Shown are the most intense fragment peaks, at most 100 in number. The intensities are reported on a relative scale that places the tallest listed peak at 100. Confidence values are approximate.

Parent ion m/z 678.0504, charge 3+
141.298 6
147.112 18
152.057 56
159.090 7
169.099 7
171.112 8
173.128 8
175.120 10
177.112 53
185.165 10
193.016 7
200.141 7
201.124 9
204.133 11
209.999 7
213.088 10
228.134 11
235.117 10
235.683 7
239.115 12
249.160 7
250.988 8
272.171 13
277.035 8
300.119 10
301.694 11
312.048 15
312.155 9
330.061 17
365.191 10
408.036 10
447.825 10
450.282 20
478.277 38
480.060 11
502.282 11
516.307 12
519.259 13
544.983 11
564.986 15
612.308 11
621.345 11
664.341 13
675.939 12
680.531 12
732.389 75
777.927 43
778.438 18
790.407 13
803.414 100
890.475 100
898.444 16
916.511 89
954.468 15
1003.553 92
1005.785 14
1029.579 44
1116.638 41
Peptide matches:
#1 IGGLHPSDLIILAGRPSMGK 99%
Modifications: none | Calculated mass: 2031.1299 Da | Cleavages seen: 11 of 19 | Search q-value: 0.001 | Protein: Replicative DNA helicase (CCNA_01737, A0A0H3C7A8) | Species: Caulobacter vibrioides | Stretches of unproven order: I1-G2, L4-H5, P6-L9, G14-R15, P16-M18
Fragment annotation:
mz,ion
147.112,y1
204.133,y2
519.259,y5
732.389,y7
803.414,y8
916.511,y9
1029.579,y10
777.927,y15++
621.345,y18+++
171.112,b2
228.134,b3
478.277,b5
890.475,b9
1003.553,b10
502.282,b10++
1116.638,b11
200.141,a3
450.282,a5
235.117,int(HP)
300.119,int(PSD)
365.191,int(GGLH)

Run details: Source organism: Caulobacter vibrioides NA1000. Sample details: strain: NA1000; material: cells; genotype: wild type; time: exponential phase; medium: PYE; extract: SCX fraction, IMAC phosphopeptide enrichment. The digesting enzyme was trypsin. Fragment spectra were generated by HCD and measured on Q Exactive.